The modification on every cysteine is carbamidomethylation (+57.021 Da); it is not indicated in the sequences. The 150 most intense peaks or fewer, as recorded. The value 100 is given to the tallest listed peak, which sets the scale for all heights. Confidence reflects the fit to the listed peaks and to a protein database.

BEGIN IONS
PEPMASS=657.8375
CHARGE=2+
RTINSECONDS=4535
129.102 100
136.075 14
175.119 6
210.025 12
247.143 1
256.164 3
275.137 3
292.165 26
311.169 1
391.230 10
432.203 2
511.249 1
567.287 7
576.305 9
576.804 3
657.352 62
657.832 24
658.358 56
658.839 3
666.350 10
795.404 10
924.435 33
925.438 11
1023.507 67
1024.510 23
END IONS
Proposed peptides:
1) YKVEEVYATGR: 99%
Modifications: none
Formula: C59H91N15O19
Theoretical neutral mass: 1313.6616 Da
Mass error: -0.9 ppm
Explained intensity: 51%
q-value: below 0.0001
Organism: Pseudomonas putida
Precursor neutral mass: 1313.660 Da
Residues the ladder does not order: Y7-G10
Fragment ions: 1023.507: y9; 924.435: y8; 292.165: b2; 657.832: prec^2; 1024.510: y9 isotope; 136.075: Y immonium; 925.438: y8 isotope; 795.404: y7; 391.230: b3; 666.350: y6; 576.305: y10^2; 567.287: y5; 175.119: y1; 275.137: b2-17; 576.804: y10^2 isotope

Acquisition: Taxon: Pseudomonas putida KT2440. Experimental condition: strain: PaW85 (KT2440 isogenic); material: whole cells; genotype: rluA deletion; medium: M9 glucose + casamino acids; time: mid-log phase. Protein cleavage by trypsin. The peptides were measured on LTQ Orbitrap XL.